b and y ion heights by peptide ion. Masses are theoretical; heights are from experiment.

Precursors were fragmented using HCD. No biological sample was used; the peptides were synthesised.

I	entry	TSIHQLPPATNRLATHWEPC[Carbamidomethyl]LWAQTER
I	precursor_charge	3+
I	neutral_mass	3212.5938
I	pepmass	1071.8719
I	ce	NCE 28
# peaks
[175.119,92] <y1>
[439.230,213] <b4>
[567.289,512] <b5>
[680.373,522] <b6>
[1027.532,88] <b18²⁺>
[1063.499,120] <y8>
[1160.552,199] <y9>
[1219.095,107] <y20²⁺>
[1267.621,1000] <y21²⁺>
[1289.594,42] <y10>
[1324.164,197] <y22²⁺>
[1388.193,92] <y23²⁺>
//

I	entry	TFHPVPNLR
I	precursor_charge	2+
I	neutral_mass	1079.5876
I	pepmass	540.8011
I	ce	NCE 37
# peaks
[175.119,63] <y1>
[249.123,8] <b2>
[250.153,8] <y4²⁺>
[288.203,10] <y2>
[340.182,8] <b6²⁺>
[348.214,19] <y6²⁺>
[386.182,184] <b3>
[402.246,4] <y3>
[416.743,99] <y7²⁺>
[499.299,166] <y4>
[582.303,5] <b5>
[598.367,47] <y5>
[695.420,1000] <y6>
[832.479,54] <y7>
//

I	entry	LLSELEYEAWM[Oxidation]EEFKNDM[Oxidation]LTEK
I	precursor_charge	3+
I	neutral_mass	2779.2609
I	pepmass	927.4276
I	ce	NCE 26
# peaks
[147.113,31] <y1>
[227.175,561] <b2>
[276.155,38] <y2>
[314.207,141] <b3>
[377.203,71] <y3>
[443.250,225] <b4>
[490.287,24] <y4>
[556.334,54] <b5>
[635.803,25] <y10²⁺>
[637.323,85] <y5>
[685.377,66] <b6>
[752.349,31] <y6>
[773.842,73] <y12²⁺>
[866.392,93] <y7>
[866.881,192] <y13²⁺>
[902.400,243] <y14²⁺>
[966.921,291] <y15²⁺>
[994.487,46] <y8>
[1048.453,581] <y16²⁺>
[1072.480,37] <b17²⁺>
[1112.974,660] <y17²⁺>
[1141.556,54] <y9>
[1169.516,363] <y18²⁺>
[1202.540,57] <b19²⁺>
[1234.038,133] <y19²⁺>
[1270.598,52] <y10>
[1277.554,1000] <y20²⁺>
[1334.096,68] <y21²⁺>
[1399.641,32] <y11>
[1546.676,31] <y12>
//

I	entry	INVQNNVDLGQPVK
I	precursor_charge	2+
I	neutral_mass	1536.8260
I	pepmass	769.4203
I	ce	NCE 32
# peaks
[147.113,117] <y1>
[228.134,1000] <b2>
[246.181,32] <y2>
[327.203,187] <b3>
[343.234,598] <y3>
[455.261,33] <b4>
[471.293,26] <y4>
[528.314,209] <y5>
[542.293,2] <y10²⁺>
[569.304,18] <b5>
[606.323,17] <y11²⁺>
[641.398,197] <y6>
[655.857,6] <y12²⁺>
[683.347,13] <b6>
[712.878,2] <y13²⁺>
[756.425,250] <y7>
[782.416,13] <b7>
[855.493,101] <y8>
[897.442,10] <b8>
[969.536,113] <y9>
[1010.527,4] <b9>
[1067.548,20] <b10>
[1083.579,255] <y10>
[1195.607,58] <b11>
[1211.638,117] <y11>
[1310.706,66] <y12>
[1391.728,2] <b13>
[1424.749,10] <y13>
//

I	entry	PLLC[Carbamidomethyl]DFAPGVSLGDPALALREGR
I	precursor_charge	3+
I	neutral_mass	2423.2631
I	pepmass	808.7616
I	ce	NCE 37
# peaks
[175.119,36] <y1>
[211.144,442] <b2>
[232.140,121] <y2>
[324.228,89] <b3>
[361.183,28] <y3>
[484.259,43] <b4>
[491.793,1000] <y9²⁺>
[549.307,17] <y10²⁺>
[599.286,74] <b5>
[634.359,15] <y12²⁺>
[677.875,47] <y13²⁺>
[701.405,16] <y6>
[727.410,17] <y14²⁺>
[755.920,40] <y15²⁺>
[804.447,387] <y16²⁺>
[839.965,102] <y17²⁺>
[913.500,136] <y18²⁺>
[971.013,48] <y19²⁺>
[982.579,405] <y9>
[1051.028,72] <y20²⁺>
[1107.570,53] <y21²⁺>
[1154.628,24] <y11>
[1164.112,27] <y22²⁺>
//

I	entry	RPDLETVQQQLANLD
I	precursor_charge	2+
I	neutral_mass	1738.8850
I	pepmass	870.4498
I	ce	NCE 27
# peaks
[134.045,11] <y1>
[247.129,148] <y2>
[254.161,66] <b2>
[361.172,142] <y3>
[369.188,69] <b3>
[406.219,14] <b7²⁺>
[432.209,95] <y4>
[470.248,62] <b8²⁺>
[482.272,66] <b4>
[534.278,135] <b9²⁺>
[545.293,68] <y5>
[598.307,672] <b10²⁺>
[611.315,136] <b5>
[654.849,599] <b11²⁺>
[673.352,59] <y6>
[690.367,302] <b12²⁺>
[712.362,106] <b6>
[747.389,253] <b13²⁺>
[801.410,25] <y7>
[803.931,1000] <b14²⁺>
[811.431,416] <b7>
[929.469,31] <y8>
[939.489,390] <b8>
[1028.537,13] <y9>
[1067.548,244] <b9>
[1195.607,380] <b10>
[1308.691,335] <b11>
[1379.728,325] <b12>
[1493.771,63] <b13>
//

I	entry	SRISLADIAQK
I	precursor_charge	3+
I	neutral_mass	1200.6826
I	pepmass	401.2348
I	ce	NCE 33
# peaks
[147.113,729] <y1>
[244.140,179] <b2>
[275.171,218] <y2>
[346.208,721] <y3>
[357.224,133] <b3>
[444.257,1000] <b4>
[459.293,310] <y4>
[557.341,817] <b5>
[574.320,525] <y5>
[628.378,190] <b6>
[645.357,229] <y6>
[743.405,544] <b7>
//

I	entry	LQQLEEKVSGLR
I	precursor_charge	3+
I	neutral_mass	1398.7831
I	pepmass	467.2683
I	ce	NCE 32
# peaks
[175.119,177] <y1>
[216.632,4] <y4²⁺>
[242.150,498] <b2>
[266.166,14] <y5²⁺>
[288.203,26] <y2>
[330.214,117] <y6²⁺>
[345.224,197] <y3>
[370.208,119] <b3>
[394.735,128] <y7²⁺>
[432.257,1000] <y4>
[459.256,122] <y8²⁺>
[483.293,15] <b4>
[515.798,375] <y9²⁺>
[531.325,771] <y5>
[579.828,315] <y10²⁺>
[613.343,4] <b11²⁺>
[643.857,142] <y11²⁺>
[659.420,359] <y6>
[741.378,10] <b6>
[788.462,331] <y7>
[917.505,385] <y8>
[1030.589,151] <y9>
[1158.648,4] <y10>
//

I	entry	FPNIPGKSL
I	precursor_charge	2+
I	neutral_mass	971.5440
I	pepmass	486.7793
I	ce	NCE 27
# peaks
[132.102,65] <y1>
[219.134,151] <y2>
[245.128,121] <b2>
[251.155,15] <y5²⁺>
[347.229,40] <y3>
[359.171,203] <b3>
[404.250,60] <y4>
[413.245,670] <y8²⁺>
[421.232,44] <b8²⁺>
[472.255,221] <b4>
[501.303,1000] <y5>
[569.308,8] <b5>
[614.387,117] <y6>
[626.330,26] <b6>
[728.430,166] <y7>
[754.425,66] <b7>
[825.483,91] <y8>
[841.457,29] <b8>
//

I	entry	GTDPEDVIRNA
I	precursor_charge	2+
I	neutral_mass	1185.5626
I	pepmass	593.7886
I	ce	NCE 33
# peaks
[159.076,78] <b2>
[204.098,34] <y2>
[274.103,36] <b3>
[360.199,203] <y3>
[371.156,16] <b4>
[457.241,1000] <y8²⁺>
[473.283,264] <y4>
[492.243,10] <b9²⁺>
[500.199,13] <b5>
[514.754,50] <y9²⁺>
[572.352,218] <y5>
[615.226,7] <b6>
[687.378,448] <y6>
[714.294,25] <b7>
[816.421,290] <y7>
[827.378,10] <b8>
[913.474,640] <y8>
[983.479,24] <b9>
[1028.501,109] <y9>
//